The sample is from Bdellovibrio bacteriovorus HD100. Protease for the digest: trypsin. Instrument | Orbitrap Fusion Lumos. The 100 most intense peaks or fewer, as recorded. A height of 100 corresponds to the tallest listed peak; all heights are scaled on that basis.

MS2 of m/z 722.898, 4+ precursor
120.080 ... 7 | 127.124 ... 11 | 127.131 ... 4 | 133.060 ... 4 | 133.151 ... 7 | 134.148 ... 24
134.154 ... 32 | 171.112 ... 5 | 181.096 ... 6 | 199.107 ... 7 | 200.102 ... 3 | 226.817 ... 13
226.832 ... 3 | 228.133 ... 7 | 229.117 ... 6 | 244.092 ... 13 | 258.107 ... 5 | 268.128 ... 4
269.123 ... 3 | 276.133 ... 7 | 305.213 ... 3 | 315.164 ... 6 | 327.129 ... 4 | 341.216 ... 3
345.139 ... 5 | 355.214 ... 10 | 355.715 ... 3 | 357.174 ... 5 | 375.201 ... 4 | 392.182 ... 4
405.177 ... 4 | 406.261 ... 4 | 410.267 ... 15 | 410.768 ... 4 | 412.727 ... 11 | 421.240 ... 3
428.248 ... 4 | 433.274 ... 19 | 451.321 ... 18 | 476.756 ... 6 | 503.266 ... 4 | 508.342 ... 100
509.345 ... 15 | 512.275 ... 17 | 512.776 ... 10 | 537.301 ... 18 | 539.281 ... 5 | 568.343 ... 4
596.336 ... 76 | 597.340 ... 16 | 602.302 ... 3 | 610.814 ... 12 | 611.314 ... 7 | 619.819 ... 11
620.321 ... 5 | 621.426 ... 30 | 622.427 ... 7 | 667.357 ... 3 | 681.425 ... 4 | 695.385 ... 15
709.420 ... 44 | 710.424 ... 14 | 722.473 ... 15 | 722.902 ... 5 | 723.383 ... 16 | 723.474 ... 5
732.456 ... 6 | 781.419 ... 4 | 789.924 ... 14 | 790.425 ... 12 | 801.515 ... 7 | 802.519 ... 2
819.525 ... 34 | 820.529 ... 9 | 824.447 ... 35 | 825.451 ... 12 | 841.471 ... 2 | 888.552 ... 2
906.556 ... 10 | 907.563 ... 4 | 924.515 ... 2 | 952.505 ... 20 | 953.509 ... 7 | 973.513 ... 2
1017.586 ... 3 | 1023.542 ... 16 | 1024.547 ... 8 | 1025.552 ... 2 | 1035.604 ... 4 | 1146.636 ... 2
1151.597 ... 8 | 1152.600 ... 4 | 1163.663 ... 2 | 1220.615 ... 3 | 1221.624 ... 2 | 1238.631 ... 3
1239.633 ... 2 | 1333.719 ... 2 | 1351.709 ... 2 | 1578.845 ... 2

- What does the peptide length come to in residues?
  It contains 21 residues.

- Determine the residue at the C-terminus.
  K, that is, lysine.

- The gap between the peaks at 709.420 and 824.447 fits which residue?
  Subtraction gives 115.027, which matches the residue mass of aspartate (D) (115.027).

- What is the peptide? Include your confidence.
  1. [TMTpro]-GAYIDQAQSLNLFQESPTIGK[TMTpro] [secure]

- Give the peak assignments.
  120.080: immonium F, 127.124: tag reporter, 127.131: tag reporter, 133.151: tag reporter, 134.148: tag reporter, 134.154: tag reporter, 171.112: int IG, 181.096: int PT-H2O, 199.107: int PT, 200.102: int QA, 228.133: int LN, 229.117: int ID, 244.092: int DQ, 258.107: int QE, 276.133: int FQ, 305.213: tag ion, 315.164: int SLN, 327.129: int QES-H2O, 341.216: int LNL, 345.139: int QES, 357.174: int IDQ, 375.201: int NLF, 392.182: int YID, 405.177: int FQE, 410.267: y5++, 410.768: y5++ 13C, 428.248: int SLNL, 433.274: b2+, 451.321: y1+, 508.342: y2+, 509.345: y2+ 13C, 568.343: a3+, 596.336: b3+, 597.340: b3+ 13C, 621.426: y3+, 622.427: y3+ 13C, 681.425: a4+, 709.420: b4+, 710.424: b4+ 13C, 801.515: y5-H2O+, 802.519: y5-H2O+ 13C, 819.525: y5+, 820.529: y5+ 13C, 824.447: b5+, 825.451: b5+ 13C, 888.552: y6-H2O+, 906.556: y6+, 907.563: y6+ 13C, 924.515: y14-H2O++, 952.505: b6+, 953.509: b6+ 13C, 1017.586: y7-H2O+, 1023.542: b7+, 1024.547: b7+ 13C, 1025.552: b7+ 13C2, 1035.604: y7+, 1146.636: y8-NH3+, 1151.597: b8+, 1152.600: b8+ 13C, 1163.663: y8+, 1220.615: b9-H2O+, 1221.624: b9-H2O+ 13C, 1238.631: b9+, 1239.633: b9+ 13C, 1333.719: b10-H2O+, 1351.709: b10+, 1578.845: b12+

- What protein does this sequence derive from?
  Ribonucleoside-diphosphate reductase (nrdA, Q6MLM3), residues 701 to 721.